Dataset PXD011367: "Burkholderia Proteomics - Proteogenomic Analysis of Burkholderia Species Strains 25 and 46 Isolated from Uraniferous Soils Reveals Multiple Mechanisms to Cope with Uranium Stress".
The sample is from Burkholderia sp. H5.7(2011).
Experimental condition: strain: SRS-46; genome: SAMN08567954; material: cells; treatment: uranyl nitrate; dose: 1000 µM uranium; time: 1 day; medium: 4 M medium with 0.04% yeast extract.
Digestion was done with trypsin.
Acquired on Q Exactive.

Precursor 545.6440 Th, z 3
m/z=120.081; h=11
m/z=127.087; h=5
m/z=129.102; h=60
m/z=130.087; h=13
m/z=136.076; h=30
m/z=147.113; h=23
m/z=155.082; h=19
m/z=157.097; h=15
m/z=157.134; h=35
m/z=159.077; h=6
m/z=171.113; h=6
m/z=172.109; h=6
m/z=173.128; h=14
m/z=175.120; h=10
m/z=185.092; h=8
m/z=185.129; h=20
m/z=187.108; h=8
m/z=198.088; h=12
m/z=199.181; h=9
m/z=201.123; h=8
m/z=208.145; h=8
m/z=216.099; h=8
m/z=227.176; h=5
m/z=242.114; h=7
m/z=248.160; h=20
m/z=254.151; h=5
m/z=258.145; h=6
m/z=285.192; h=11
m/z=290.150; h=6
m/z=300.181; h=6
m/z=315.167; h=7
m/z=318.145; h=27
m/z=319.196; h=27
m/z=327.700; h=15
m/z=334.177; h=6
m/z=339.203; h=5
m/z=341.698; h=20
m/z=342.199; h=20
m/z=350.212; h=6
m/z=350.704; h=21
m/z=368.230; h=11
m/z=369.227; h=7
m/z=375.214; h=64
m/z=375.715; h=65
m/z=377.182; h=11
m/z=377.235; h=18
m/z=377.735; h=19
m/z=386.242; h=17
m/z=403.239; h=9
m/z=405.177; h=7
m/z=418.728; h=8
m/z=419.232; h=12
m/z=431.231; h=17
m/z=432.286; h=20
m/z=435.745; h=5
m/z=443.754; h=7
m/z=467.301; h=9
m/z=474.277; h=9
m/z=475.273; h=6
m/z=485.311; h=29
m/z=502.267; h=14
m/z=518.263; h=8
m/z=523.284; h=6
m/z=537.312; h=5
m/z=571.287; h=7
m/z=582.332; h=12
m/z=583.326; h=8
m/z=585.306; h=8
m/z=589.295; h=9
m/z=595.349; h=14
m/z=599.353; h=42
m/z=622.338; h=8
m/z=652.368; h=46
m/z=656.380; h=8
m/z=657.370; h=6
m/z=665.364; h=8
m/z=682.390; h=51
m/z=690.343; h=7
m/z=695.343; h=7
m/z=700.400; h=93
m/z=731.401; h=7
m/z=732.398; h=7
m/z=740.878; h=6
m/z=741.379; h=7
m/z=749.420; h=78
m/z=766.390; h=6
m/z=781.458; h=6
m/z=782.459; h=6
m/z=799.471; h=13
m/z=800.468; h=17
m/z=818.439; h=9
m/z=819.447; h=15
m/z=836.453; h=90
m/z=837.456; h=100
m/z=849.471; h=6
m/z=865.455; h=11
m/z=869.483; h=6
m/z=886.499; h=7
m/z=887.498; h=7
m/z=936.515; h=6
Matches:
1. KGVTVNTVSPGYLATK (prob. 0.99)
Formula: C73H123N19O23; Explained intensity: 67%; Bond coverage: 13 of 15; Precursor neutral mass: 1633.910 Da
Peaks accounted for:
700.400 → b7
836.453 → y8
749.420 → y7
375.214 → y7(2+)
129.102 → y1-H2O
682.390 → b7-H2O
652.368 → y6
599.353 → b6
157.134 → int(LA-CO)
136.076 → Imm-Y
485.311 → b5
318.145 → int(PGY)
319.196 → y3
147.113 → y1
350.704 → b7(2+)
432.286 → y4
341.698 → b7-H2O(2+)
185.129 → int(LA)
248.160 → y2
155.082 → int(PG)
431.231 → int(PGYL)
386.242 → b4
157.097 → int(GV)
502.267 → int(PGYLA)
173.128 → int(VT-CO)
595.349 → y5
799.471 → b8
130.087 → y1-NH3
582.332 → b6-NH3
198.088 → int(NT-H2O)
285.192 → b3
368.230 → b4-H2O
818.439 → y8-H2O
467.301 → b5-H2O
185.092 → int(SP)
187.108 → int(VS)
216.099 → int(NT)
418.728 → y8(2+)
201.123 → int(VT)
887.498 → b9 M+1
242.114 → int(SPG)
315.167 → int(TVN)
443.754 → b9(2+)
732.398 → y7-NH3
731.401 → y7-H2O
405.177 → int(SPGY)
886.499 → b9
334.177 → int(GYL)
869.483 → b9-NH3
258.145 → int(GVT)
300.181 → b6(2+)
781.458 → b8-H2O
127.087 → int(PG-CO)